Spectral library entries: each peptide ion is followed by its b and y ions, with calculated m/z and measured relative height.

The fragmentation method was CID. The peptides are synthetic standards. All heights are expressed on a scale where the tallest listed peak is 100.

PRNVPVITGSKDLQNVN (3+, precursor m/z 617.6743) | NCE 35
232.129		1.4 (y2)
346.172		4.1 (y3)
388.742		5.4 (b7++)
439.266		8.1 (b8++)
467.272		2.7 (b4)
474.231		5.4 (y4)
511.293		2.7 (b10++)
564.325		79.7 (b5)
575.341		8.1 (b11++)
632.854		2.7 (b12++)
663.394		2.7 (b6)
689.396		9.5 (b13++)
753.425		43.2 (b14++)
776.478		4.1 (b7)
810.447		100.0 (b15++)
859.981		82.4 (b16++)

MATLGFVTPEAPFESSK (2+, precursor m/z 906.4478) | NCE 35
304.133		1.0 (b3)
321.177		1.0 (y3)
417.217		2.0 (b4)
450.219		1.0 (y4)
474.238		2.0 (b5)
621.307		7.0 (b6)
694.341		20.0 (y6)
720.375		19.0 (b7)
754.885		3.0 (y14++)
765.378		8.0 (y7)
805.409		9.0 (y15++)
821.423		25.0 (b8)
894.420		2.0 (y8)
991.473		100.0 (y9)
1047.518		5.0 (b10)
1092.521		79.0 (y10)
1118.555		11.0 (b11)
1191.589		33.0 (y11)
1338.658		9.0 (y12)
1395.679		15.0 (y13)
1491.719		3.0 (b14)
1578.751		1.0 (b15)

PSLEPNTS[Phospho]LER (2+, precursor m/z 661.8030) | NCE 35
298.176		3.0 (b3)
304.162		1.0 (y2)
417.246		2.0 (y3)
427.219		24.0 (b4)
448.697		3.0 (y7++)
569.761		2.0 (y9++)
584.244		2.0 (y4)
613.277		100.0 (y10++)
638.314		4.0 (b6)
799.335		6.0 (y6)
896.387		34.0 (y7)
1025.430		2.0 (y8)
1138.514		2.0 (y9)

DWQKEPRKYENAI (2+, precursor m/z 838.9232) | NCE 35
302.114		6.0 (b2)
430.172		6.0 (b3)
446.225		3.0 (y4)
558.267		5.0 (b4)
609.288		1.0 (y5)
616.315		3.0 (b9++)
624.341		6.0 (y10++)
680.836		16.0 (b10++)
687.310		21.0 (b5)
688.370		12.0 (y11++)
737.383		16.0 (y6)
773.376		35.0 (b12++)
781.410		100.0 (y12++)
784.362		1.0 (b6)
893.484		2.0 (y7)
940.464		3.0 (b7)
990.537		73.0 (y8)
1068.558		6.0 (b8)
1119.579		23.0 (y9)
1231.622		4.0 (b9)
1247.674		16.0 (y10)
1360.664		3.0 (b10)
1375.733		1.0 (y11)

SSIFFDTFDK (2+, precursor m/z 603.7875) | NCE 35
175.071		1.0 (b2)
262.140		3.0 (y2)
288.155		14.0 (b3)
409.208		4.0 (y3)
435.224		15.0 (b4)
510.256		9.0 (y4)
516.755		45.0 (y8++)
560.271		3.0 (y9++)
582.292		10.0 (b5)
625.283		23.0 (y5)
697.319		6.0 (b6)
772.351		55.0 (y6)
798.367		3.0 (b7)
919.420		100.0 (y7)
945.435		2.0 (b8)
1032.504		19.0 (y8)
1060.462		5.0 (b9)